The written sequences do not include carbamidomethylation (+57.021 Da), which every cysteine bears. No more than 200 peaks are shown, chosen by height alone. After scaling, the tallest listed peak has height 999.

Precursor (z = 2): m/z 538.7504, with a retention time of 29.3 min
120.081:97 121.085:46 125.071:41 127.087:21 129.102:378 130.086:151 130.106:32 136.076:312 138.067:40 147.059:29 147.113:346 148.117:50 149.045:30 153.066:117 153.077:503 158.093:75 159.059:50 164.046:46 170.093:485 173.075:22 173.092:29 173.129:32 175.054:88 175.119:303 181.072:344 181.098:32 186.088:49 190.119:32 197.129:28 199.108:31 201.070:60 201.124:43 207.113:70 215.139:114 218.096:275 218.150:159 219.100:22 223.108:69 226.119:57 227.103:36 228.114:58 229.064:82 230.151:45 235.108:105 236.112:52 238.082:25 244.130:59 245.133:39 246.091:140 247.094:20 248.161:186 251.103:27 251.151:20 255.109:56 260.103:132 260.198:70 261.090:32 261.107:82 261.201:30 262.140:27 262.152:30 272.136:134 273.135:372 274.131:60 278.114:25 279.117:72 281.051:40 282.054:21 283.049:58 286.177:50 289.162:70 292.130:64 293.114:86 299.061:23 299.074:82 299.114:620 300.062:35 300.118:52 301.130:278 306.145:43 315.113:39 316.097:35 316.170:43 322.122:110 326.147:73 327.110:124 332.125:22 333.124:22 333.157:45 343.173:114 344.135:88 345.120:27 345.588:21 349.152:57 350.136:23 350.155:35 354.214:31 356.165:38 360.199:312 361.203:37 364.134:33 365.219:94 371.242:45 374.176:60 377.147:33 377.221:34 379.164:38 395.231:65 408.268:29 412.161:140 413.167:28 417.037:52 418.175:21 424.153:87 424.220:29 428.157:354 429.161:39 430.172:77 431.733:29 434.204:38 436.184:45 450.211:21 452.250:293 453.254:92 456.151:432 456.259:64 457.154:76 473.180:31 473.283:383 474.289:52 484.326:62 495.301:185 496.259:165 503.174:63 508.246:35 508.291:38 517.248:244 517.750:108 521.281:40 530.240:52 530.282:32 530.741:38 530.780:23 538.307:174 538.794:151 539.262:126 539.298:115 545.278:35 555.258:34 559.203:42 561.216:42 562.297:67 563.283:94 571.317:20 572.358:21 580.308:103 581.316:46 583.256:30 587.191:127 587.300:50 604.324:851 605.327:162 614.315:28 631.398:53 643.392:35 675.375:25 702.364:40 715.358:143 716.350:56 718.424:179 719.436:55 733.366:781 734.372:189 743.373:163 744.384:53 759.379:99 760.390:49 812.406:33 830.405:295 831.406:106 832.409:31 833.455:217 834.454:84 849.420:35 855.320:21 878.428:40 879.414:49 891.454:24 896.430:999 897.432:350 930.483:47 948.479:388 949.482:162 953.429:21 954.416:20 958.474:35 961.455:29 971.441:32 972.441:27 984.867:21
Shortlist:
  [+43.0058]-HYEMLANR (almost certain, 99%)
Modifications: carbamylation on the N-terminus
Formula: C45H69N15O14S
Cleavages seen: 7 of 7
From protein: Protein transport protein Sec23B (SEC23B, Q15437)
Position in protein: 332-339
Protein's organism: Homo sapiens
Precursor neutral mass: 1075.486 Da
Order not shown by the fragments: none
Interpreted peaks: immonium Y = 136.076, a1 = 153.077, y1-17 = 158.093, y1 = 175.119, b1 = 181.072, y2-17 = 272.136, y2 = 289.162, internal MLA = 316.170, y3-17 = 343.173, b2 = 344.135, internal EML-18 = 356.165, y3 = 360.199, y3 M+1 = 361.203, internal EML = 374.176, internal YEM = 424.153, y4-17 = 456.259, b3 = 473.180, y4 = 473.283, y4 M+1 = 474.289, p-17^2+ = 530.240, p-17^2+ M+1 = 530.741, y5-17 = 587.300, y5 = 604.324, y5 M+1 = 605.327, y6-18 = 715.358, y6 = 733.366, y6 M+1 = 734.372, y7 = 896.430, y7 M+1 = 897.432

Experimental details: Organism(s): Homo sapiens. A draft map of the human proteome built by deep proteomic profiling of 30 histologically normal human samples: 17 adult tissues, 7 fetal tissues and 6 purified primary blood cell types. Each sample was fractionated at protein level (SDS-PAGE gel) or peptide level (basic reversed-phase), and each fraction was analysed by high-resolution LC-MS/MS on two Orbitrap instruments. The sample: clinical group: histologically normal; time: adult; material: monocytes; extract: basic reversed-phase peptide fractionation; method: basic reversed-phase fractionation, LTQ Orbitrap Elite; fraction: 18. Digestion enzyme: trypsin. Fragment ions were generated by HCD.